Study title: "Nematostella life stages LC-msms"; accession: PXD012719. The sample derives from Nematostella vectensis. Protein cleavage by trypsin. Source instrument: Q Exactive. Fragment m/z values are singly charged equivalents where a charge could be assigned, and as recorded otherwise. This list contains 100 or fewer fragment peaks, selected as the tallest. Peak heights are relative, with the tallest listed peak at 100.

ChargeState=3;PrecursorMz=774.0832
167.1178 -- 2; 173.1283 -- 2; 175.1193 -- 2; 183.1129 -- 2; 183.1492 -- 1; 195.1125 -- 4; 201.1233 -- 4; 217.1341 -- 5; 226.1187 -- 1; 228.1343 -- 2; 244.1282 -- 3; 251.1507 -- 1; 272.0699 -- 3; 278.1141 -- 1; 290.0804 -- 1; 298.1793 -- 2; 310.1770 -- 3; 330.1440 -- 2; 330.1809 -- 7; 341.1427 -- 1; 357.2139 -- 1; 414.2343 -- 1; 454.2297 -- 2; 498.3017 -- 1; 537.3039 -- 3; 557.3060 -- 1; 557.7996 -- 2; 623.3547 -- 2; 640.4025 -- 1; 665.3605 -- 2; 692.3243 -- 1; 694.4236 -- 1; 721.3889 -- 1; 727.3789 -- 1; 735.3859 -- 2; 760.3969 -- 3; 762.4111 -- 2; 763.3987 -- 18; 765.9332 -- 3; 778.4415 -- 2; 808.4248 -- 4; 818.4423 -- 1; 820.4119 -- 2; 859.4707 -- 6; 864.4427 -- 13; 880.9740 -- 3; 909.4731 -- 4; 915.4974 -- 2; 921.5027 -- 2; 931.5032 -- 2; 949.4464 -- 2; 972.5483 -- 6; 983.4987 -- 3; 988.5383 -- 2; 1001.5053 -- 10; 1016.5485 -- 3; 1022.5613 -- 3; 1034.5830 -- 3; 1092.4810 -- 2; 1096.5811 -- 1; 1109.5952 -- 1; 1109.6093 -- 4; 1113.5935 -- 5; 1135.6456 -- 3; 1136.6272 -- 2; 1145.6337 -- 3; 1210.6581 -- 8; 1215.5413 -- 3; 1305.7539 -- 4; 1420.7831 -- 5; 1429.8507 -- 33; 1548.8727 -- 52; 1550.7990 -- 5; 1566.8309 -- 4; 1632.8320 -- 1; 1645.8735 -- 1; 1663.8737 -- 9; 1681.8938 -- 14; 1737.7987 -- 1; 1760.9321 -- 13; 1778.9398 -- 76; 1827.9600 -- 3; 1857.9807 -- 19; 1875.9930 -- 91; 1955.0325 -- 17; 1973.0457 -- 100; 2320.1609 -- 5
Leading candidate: LSFPPPPSNGLVLHTPENLYK [near certain, 99%]
Mods: none
Formula: C109H166N26O30
Explained intensity: 65%
Bonds covered: 11 of 20
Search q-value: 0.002
Observed mass: 2319.228 Da
Specificity: one end was not made by the enzyme
Labelled peaks: 167.1178 (int(PP-CO)), 173.1283 (a2), 183.1129 (b2-H2O), 195.1125 (int(PP)), 201.1233 (b2), 228.1343 (int(NL)), 251.1507 (int(LH)), 310.1770 (y2), 330.1809 (b3-H2O), 341.1427 (int(PEN)), 454.2297 (int(PENL)), 537.3039 (y4), 557.7996 (y9++), 763.3987 (y6), 864.4427 (y7), 880.9740 (y16-H2O++), 983.4987 (y8-H2O), 1001.5053 (y8), 1096.5811 (y9-H2O), 1566.8309 (y14-H2O), 1663.8737 (y15-H2O), 1681.8938 (y15), 1760.9321 (y16-H2O), 1778.9398 (y16), 1857.9807 (y17-H2O), 1875.9930 (y17), 1955.0325 (y18-H2O), 1973.0457 (y18)